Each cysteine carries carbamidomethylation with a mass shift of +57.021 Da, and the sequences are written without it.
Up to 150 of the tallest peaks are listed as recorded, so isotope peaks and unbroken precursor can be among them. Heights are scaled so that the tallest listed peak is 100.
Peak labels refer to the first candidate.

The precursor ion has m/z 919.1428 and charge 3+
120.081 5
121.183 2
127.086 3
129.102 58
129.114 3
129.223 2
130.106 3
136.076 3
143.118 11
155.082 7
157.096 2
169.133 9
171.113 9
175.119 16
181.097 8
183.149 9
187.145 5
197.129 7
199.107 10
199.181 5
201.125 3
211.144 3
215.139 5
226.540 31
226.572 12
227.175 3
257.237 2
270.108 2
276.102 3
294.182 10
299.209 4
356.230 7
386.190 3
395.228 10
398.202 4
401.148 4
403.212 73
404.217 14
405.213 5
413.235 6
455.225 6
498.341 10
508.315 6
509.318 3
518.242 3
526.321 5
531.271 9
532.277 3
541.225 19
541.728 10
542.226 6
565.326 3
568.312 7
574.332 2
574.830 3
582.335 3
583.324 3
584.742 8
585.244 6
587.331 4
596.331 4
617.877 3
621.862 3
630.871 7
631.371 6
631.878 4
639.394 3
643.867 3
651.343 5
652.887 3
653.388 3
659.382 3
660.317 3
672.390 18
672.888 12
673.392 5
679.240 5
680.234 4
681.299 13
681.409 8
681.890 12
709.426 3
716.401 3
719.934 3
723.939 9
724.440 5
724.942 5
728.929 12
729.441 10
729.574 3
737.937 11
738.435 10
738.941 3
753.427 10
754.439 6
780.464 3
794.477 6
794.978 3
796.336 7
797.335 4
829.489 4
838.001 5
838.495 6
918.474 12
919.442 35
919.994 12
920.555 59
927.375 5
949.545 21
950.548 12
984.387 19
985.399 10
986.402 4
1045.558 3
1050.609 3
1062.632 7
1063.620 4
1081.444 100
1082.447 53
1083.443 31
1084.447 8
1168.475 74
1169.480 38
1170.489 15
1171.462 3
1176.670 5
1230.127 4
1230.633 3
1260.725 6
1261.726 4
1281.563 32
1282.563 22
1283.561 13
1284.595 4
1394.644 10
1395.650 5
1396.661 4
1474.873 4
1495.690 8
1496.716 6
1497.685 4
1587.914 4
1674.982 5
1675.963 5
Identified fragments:
- y1 +R, 175.119
- y3 +PM, 403.212
- y4 +D, 518.242
- y5 +Y, 681.299
- y6 +D, 796.336
- y7 +M, 927.375
- y8 +G, 984.387
- y9 +P, 1081.444
- y9^2, 541.225
- y10 +S, 1168.475
- y10^2, 584.742
- y11 +L, 1281.563
- y12 +L, 1394.644
- y13 +T, 1495.690
- b2 +GL, 171.113
- b3 +K, 299.209
- b4 +G, 356.230
- b6 +PD, 568.312
- b8 +GK, 753.427
- b10 +PV, 949.545
- b12^2 +PT, 574.332
- b13 +L, 1260.725
- b13^2, 630.871
- b15 +TL, 1474.873
- b15^2, 737.937
- b16^2 +L, 794.477
- b17 +S, 1674.982
- b17^2, 838.001
- y3-17, 386.190
- b12-18^2, 565.326
- b13-18^2, 621.862
- b14-18^2, 672.390
- b15-18^2, 728.929
- b17-17^2, 829.489
- a2, 143.118
- int. GP-28, 127.086
- int. GP, 155.082
- int. PV-28, 169.133
- int. PT-18, 181.097
- int. TL-28, 187.145
- int. PV, 197.129
- int. PT, 199.107
- int. LL-28, 199.181
- int. LS, 201.125
- int. TL, 215.139
- int. LL, 227.175
- int. GPD, 270.108
- int. PVP, 294.182
- int. PVPT, 395.228
- int. KGPD, 398.202
- int. PGMD, 401.148
- int. PVPTL, 508.315
- int. PTLTL, 526.321
- int. PGMDYD, 679.240
- immonium R, 129.114
- immonium Y, 136.076
- y3+i, 404.217
- int. PVPTL+i, 509.318
- y9^2+i, 541.728
- y9^2+2i, 542.226
- b12^2+i, 574.830
- y10^2+i, 585.244
- b13^2+i, 631.371
- b13^2+2i, 631.878
- b14-18^2+i, 672.888
- b14-18^2+2i, 673.392
- b15^2+i, 738.435
- b15^2+2i, 738.941
- b16^2+i, 794.978
- y6+i, 797.335
- b17^2+i, 838.495
- b10+i, 950.548
- y9+i, 1082.447
- y9+2i, 1083.443
- y9+3i, 1084.447
- y10+i, 1169.480
- y10+2i, 1170.489
- b13+i, 1261.726
- y11+i, 1282.563
- y11+2i, 1283.561
- y12+i, 1395.650
- y12+2i, 1396.661
Candidates, best first:
1. GLKGPDGKPVPTLTLLSPGMDYDPMR (almost certain, 99%)
Elemental formula: C122H199N31O37S2; Mass error: -0.7 ppm; Backbone bonds with an ion: 19 of 25; From protein: ABC-type dipeptide transport system, periplasmic component (Ferpe_1462, H9UDD8); Residues: 427-452; Protein's organism: Fervidobacterium pennivorans; Neutral mass: 2754.407 Da

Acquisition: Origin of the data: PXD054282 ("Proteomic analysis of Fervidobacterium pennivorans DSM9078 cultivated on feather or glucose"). The sample was taken from Fervidobacterium pennivorans DSM 9078. Experimental condition: strain: DSM 9078; genome: CP003260. The proteins had been digested by trypsin. For these measurements the instrument was Orbitrap Exploris 480.